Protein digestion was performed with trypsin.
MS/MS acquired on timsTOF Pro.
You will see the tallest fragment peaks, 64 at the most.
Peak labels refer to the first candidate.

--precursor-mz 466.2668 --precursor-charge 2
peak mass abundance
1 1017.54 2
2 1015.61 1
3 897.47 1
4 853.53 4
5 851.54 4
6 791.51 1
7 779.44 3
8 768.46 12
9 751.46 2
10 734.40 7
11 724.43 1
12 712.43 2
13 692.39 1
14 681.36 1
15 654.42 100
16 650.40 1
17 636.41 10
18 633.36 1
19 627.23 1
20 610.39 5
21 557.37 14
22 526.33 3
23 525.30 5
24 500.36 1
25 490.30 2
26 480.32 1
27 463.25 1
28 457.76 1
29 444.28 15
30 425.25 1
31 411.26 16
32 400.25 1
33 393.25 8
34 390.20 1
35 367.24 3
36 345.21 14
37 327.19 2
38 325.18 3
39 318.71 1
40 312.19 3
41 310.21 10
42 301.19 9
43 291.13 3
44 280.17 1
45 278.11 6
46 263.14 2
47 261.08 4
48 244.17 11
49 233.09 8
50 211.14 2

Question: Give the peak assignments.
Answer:
- 244.17: y2
- 345.21: y3
- 444.28: y4
- 557.37: y5
- 654.42: y6
- 768.46: y7
- 278.11: b2
- 636.41: y6-H2O
- 318.71: y6-H2O 2+
- 261.08: b2-NH3
- 457.76: precursor-NH3 2+
- 310.21: int PLV
- 411.26: int PLVT

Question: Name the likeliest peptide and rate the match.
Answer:
  YNPLVTPK: 0.90

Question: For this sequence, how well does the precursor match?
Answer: Expected m/z 466.2660; deviation +1.7 ppm.

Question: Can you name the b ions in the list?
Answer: b2.

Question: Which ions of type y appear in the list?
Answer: y2, y3, y4, y5, y6 and y7.